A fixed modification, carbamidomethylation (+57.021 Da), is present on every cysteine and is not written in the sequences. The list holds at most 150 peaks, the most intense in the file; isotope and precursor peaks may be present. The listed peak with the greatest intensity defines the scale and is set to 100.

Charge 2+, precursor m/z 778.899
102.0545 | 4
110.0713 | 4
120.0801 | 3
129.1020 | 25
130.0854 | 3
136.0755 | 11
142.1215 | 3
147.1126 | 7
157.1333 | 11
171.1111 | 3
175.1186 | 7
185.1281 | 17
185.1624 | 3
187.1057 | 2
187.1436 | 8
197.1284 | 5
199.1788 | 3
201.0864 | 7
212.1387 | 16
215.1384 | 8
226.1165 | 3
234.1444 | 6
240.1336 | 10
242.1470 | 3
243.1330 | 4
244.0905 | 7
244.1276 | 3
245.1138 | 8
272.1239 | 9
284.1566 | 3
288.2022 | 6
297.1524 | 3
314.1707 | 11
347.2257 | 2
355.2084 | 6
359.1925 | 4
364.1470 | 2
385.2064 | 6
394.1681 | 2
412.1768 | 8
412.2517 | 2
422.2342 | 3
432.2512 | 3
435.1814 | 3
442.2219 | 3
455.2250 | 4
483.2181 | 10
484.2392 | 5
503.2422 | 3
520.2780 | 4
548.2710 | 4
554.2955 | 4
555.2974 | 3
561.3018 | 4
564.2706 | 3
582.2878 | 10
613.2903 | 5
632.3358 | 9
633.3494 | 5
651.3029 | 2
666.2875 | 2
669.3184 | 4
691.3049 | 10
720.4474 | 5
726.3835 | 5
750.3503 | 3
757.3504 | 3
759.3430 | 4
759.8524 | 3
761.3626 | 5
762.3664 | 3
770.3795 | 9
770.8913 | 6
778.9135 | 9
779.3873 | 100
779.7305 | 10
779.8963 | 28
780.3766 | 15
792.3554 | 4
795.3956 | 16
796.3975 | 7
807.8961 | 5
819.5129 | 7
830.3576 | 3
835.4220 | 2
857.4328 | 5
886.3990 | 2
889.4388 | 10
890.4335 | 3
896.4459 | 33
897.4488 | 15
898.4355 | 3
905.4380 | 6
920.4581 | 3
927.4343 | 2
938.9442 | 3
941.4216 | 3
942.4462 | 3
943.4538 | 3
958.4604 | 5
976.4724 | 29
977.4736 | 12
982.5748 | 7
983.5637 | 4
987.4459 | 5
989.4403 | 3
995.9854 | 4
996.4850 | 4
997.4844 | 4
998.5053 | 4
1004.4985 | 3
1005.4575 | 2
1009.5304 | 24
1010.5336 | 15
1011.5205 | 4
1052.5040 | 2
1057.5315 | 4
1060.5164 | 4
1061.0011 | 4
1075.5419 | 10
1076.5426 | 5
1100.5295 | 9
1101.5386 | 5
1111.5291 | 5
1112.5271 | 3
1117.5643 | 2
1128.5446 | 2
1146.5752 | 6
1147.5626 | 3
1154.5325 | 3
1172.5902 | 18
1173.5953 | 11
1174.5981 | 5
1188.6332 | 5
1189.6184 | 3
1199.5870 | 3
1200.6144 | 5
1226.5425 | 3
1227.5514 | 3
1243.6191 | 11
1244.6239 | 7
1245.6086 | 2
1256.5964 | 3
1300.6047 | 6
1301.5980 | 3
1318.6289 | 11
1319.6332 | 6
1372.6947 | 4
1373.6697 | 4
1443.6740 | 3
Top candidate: IAEAYLTYAEASVR, 99%
Monoisotopic mass: 1555.7882 Da | Explained intensity: 27% | Bond coverage: 10 of 13 | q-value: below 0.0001 | Measured neutral mass: 1555.783 Da
Identified fragments: 896.4459 y8; 1009.5304 y9; 1172.5902 y10; 185.1281 b2; 795.3956 y7; 1010.5336 y9 isotope; 897.4488 y8 isotope; 136.0755 immonium Y; 1243.6191 y11; 1173.5953 y10 isotope; 314.1707 b3; 157.1333 a2; 632.3358 y6; 272.1239 int AEA; 770.3795 precursor-NH3 2+; 1244.6239 y11 isotope; 796.3975 y7 isotope; 175.1186 y1; 385.2064 b4; 1174.5981 y10 2nd isotope; 548.2710 b5; 102.0545 immonium E; 561.3018 y5; 520.2780 a5; 432.2512 y4; 364.1470 int EAY

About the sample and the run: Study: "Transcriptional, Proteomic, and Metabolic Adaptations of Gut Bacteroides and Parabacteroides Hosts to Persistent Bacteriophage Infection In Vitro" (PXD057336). The digestion used trypsin. Instrument and fragmentation method: Orbitrap Exploris 480, HCD.